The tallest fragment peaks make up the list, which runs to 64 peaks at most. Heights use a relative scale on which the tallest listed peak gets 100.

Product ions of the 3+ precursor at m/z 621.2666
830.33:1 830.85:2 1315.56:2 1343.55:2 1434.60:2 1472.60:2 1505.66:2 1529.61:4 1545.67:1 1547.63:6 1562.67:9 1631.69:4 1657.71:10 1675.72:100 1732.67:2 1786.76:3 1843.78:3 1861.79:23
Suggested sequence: none found
Observed mass: 1860.778 Da

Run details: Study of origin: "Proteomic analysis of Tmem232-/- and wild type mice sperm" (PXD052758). The sample was sourced from Mus musculus. Sample conditions: material: sperm from caudal epididymis; time: 8 weeks old; multiplexed genotypes: Tmem232 knockout and wild type. Protein cleavage by trypsin. What were the spectra measured on? timsTOF Pro. Fragment m/z values are singly charged equivalents where a charge could be assigned, and as recorded otherwise.